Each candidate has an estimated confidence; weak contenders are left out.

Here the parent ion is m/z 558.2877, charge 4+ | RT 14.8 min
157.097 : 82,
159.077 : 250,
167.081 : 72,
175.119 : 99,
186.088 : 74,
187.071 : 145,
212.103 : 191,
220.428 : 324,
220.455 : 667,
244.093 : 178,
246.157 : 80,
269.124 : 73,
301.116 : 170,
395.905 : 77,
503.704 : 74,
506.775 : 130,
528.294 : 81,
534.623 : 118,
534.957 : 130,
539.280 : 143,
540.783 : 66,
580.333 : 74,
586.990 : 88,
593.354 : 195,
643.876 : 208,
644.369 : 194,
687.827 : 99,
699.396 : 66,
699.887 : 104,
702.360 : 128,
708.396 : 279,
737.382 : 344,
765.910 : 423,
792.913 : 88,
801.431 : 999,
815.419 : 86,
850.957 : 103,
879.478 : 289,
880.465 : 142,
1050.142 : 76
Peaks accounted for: 157.097: internal-GV, 159.077: b2+, 186.088: internal-QG, 187.071: internal-AD, 212.103: b3-H2O+, 244.093: internal-ADG, 301.116: internal-DGAG, 395.905: y10+++, 534.623: y14+++, 534.957: y14+++ 13C, 593.354: y10++, 643.876: y11++, 699.396: y12-H2O++, 699.887: y12-NH3++, 708.396: y12++, 765.910: y13++, 792.913: y14-NH3++, 801.431: y14++, 850.957: y15++, 879.478: y16++
Assignment: GTADGAGVADETHQGPRPPLRK
Certainty: very likely, 90%
Runners-up: none
Modifications: none
Elemental formula: C93H152N32O32
Calculated mass: 2229.1250 Da
Precursor error: -1.5 ppm
Cleavages seen: 8 of 21
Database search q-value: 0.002
Observed mass: 2229.122 Da
Residues whose order the peaks leave open: G1-T2, A3-A6, H13-K22

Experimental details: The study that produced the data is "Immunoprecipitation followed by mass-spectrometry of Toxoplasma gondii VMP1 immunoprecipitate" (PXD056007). The sample was prepared from Toxoplasma gondii RH. Conditions of this sample: strain: RH TIR1; material: tachyzoites grown in human foreskin fibroblasts; genotype: VMP1 auxin-inducible degron, HA-tagged; treatment: no auxin (IAA); time: 48 h post-infection; extract: anti-HA immunoprecipitate. Enzymatic digestion was performed using trypsin. Instrument used: Q Exactive HF. Fragmentation used: HCD.